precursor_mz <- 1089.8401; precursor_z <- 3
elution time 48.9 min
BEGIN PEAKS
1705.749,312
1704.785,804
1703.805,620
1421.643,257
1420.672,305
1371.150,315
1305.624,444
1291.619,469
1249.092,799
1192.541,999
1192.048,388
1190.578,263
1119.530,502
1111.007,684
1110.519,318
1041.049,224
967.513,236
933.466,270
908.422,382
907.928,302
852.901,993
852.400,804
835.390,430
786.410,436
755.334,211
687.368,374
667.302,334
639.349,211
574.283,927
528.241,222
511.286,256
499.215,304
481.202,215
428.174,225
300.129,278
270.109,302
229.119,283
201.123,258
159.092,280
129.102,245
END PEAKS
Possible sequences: {"VENGQMLLYGCDIQPWETAGEFFQHQAR": 0.90}
Modified residues: none
Mass error: +2.2 ppm
Intensity explained: 50%
Bond coverage: 11 of 27
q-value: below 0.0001
Protein match: SsrA-binding protein (smpB, B2ULK9)
Protein positions: 49-76
Protein's organism: Akkermansia muciniphila
Measured neutral mass: 3266.498 Da
What each peak is: y6 at 786.410, y7 at 933.466, y9 at 1119.530, y10 at 1190.578, y11 at 1291.619, y12 at 1420.672, y14 at 1703.805, y14²⁺ at 852.400, y19²⁺ at 1110.519, y20²⁺ at 1192.048, b2 at 229.119, b5 at 528.241, y15-NH3²⁺ at 907.928, b7-NH3 at 755.334, a2 at 201.123, Imm-W at 159.092, y14²⁺+i at 852.901, y15-NH3²⁺+i at 908.422, y20²⁺+i at 1192.541

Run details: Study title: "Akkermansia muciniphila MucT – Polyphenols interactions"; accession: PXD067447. The sample derives from Akkermansia muciniphila ATCC BAA-835. Experimental condition: strain: MucT (ATCC BAA-835); material: cells; medium: basal medium; treatment: vehicle control; time: 12 h. Protein digestion was performed with trypsin. Instrument: Orbitrap Exploris 480; fragmentation: HCD.